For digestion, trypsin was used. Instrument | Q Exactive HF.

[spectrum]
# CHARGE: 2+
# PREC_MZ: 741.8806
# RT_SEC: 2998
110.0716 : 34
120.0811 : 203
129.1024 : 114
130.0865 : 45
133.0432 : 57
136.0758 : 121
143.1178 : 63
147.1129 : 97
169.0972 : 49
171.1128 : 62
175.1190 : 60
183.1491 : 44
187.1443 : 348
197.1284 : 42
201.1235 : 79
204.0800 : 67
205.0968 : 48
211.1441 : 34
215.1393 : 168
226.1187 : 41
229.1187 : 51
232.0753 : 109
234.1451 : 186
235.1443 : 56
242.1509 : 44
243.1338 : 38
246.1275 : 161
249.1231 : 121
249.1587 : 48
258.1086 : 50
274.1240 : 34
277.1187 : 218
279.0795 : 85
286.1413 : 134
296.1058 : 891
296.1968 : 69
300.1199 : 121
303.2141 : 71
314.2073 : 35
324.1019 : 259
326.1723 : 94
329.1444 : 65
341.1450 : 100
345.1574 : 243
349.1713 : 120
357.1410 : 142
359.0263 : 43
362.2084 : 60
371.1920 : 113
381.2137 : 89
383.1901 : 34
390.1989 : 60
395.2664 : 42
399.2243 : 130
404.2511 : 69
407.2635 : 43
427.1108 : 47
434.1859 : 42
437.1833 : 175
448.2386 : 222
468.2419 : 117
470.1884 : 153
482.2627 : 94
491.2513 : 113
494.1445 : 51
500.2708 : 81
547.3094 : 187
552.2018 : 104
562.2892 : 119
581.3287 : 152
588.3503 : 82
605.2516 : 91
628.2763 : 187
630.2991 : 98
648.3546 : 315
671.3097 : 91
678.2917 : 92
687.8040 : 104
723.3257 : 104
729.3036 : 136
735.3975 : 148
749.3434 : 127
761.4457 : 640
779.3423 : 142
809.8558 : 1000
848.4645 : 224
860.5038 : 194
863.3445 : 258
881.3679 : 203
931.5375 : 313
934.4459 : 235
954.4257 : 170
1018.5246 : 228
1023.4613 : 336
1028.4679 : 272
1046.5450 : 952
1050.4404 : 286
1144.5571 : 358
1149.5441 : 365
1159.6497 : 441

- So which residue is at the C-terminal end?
  Lysine [K].

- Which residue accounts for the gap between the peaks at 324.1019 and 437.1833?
  The residue matching the gap of 113.0814 is leucine or isoleucine (L/I), residue mass 113.0841.

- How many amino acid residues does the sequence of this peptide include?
  Peptide length = 13 residues.

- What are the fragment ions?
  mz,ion
147.1129,y1
234.1451,y2
349.1713,y3
448.2386,y4
547.3094,y5
648.3546,y6
761.4457,y7
860.5038,y8
931.5375,y9
1159.6497,y11
324.1019,b2
437.1833,b3
552.2018,b4
129.1024,y1-H2O
130.0865,y1-NH3
133.0432,a1
296.1058,a2
286.1413,int DAV
296.1968,int VLT-H2O
314.2073,int VLT
399.2243,int LDAV
136.0758,imm. Y

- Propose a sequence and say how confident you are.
  C[+57.0215]YLDAVLTVVDSK 0.99